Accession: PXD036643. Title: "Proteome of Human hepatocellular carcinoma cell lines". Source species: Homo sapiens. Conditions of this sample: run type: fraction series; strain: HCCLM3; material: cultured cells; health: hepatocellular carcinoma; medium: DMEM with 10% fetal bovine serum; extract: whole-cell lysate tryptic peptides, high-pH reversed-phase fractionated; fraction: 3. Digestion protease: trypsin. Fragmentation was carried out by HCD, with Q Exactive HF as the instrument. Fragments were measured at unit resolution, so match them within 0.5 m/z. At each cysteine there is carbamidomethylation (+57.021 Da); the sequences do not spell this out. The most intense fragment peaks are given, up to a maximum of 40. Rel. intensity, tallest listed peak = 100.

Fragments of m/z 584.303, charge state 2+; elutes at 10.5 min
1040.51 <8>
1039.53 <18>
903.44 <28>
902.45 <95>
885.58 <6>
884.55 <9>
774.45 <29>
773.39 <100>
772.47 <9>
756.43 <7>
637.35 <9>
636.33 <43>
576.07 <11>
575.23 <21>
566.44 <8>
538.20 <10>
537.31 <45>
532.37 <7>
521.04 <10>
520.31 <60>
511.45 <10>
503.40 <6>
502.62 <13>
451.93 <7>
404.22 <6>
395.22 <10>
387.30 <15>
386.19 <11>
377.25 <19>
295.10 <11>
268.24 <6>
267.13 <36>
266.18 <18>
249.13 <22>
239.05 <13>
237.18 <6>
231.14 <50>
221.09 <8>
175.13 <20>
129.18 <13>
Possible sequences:
- KHEHVGSFAR: confident
Modifications: none | Chemical formula: C51H78N18O14 | Calculated mass: 1166.5945 Da | Matched intensity: 72% | From protein: Elongin-A (ELOA, Q14241) | Protein positions: 57-66 | Species: Homo sapiens
Annotation:
175.13: y1
249.13: b2-NH3
266.18: b2
377.25: b3-H2O
387.30: y7²⁺
395.22: b3
451.93: y8²⁺
511.45: y9-H2O²⁺
520.31: y9²⁺
532.37: b4
537.31: y5
538.20: y5 13C
575.23: prec-H2O²⁺
636.33: y6
637.35: y6 13C
756.43: y7-NH3
773.39: y7
774.45: y7 13C
902.45: y8
903.44: y8 13C
1039.53: y9
1040.51: y9 13C